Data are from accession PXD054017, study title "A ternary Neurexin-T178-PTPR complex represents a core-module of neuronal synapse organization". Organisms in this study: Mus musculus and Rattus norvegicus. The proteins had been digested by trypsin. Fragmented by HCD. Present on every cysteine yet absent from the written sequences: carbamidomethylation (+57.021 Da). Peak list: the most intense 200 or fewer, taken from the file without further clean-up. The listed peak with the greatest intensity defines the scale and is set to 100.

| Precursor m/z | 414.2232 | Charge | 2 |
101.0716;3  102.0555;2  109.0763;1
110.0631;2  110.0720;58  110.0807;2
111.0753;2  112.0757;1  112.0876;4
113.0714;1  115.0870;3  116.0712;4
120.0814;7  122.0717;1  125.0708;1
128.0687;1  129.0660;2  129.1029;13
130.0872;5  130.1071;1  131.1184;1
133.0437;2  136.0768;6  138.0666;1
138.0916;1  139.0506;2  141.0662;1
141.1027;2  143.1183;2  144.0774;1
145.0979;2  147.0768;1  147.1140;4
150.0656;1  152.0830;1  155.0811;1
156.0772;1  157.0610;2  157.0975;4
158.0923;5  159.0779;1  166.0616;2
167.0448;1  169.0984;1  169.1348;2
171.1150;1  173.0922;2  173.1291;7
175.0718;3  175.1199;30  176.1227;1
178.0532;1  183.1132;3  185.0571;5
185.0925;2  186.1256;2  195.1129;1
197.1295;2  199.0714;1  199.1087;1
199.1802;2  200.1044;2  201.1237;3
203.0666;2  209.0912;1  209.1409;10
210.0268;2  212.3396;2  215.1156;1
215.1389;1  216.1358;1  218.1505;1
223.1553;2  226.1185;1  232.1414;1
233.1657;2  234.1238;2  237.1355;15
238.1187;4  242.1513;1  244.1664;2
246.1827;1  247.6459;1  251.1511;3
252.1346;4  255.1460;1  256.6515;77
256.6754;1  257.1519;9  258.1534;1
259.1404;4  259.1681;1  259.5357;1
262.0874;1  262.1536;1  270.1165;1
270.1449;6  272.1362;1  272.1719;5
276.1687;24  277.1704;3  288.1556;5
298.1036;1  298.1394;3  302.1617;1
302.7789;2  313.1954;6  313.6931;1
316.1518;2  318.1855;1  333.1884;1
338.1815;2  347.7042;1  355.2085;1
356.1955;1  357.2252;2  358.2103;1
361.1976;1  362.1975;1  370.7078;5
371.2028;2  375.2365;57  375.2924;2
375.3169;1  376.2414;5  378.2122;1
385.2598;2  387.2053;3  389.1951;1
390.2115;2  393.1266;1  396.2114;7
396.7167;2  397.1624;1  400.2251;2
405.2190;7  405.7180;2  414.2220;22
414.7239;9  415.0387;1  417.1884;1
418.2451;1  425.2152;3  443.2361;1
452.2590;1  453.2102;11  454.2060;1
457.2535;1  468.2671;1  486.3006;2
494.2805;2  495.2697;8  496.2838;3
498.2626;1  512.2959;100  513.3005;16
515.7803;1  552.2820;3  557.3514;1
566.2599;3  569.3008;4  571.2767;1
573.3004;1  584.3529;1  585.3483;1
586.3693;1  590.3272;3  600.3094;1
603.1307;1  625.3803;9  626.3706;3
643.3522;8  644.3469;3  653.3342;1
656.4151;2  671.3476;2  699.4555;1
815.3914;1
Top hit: [+27.9949]-SSIHVTR (medium, 75%) / SS[+27.9949]IHVTR (very low, 10%)
Localization is not certain.
Fragment annotation (best match):
110.0720: immonium H
111.0753: immonium H M+1
112.0876: immonium R-17
158.0923: y1-17
173.1291: int(SI-28)
175.0718: a2
175.1199: y1
176.1227: y1 M+1
183.1132: int(SI-18)
185.0571: b2-18
201.1237: int(SI)
203.0666: b2
209.1409: int(HV-28)
223.1553: int(IH-28)
237.1355: int(HV)
247.6459: y4-18^2
251.1511: int(IH)
256.6515: y4^2
257.1519: y4^2 M+1
259.1404: y2-17
276.1687: y2
277.1704: y2 M+1
288.1556: a3
298.1394: b3-18
313.1954: y5^2
316.1518: b3
338.1815: int(SIH)
347.7042: y6-18^2
357.2252: y3-18
358.2103: y3-17
375.2365: y3
376.2414: y3 M+1
405.2190: p-18^2
405.7180: p-18^2 M+1
414.2220: p^2
414.7239: p^2 M+1
425.2152: a4
453.2102: b4
494.2805: y4-18
495.2697: y4-17
512.2959: y4
513.3005: y4 M+1
552.2820: b5
625.3803: y5
653.3342: b6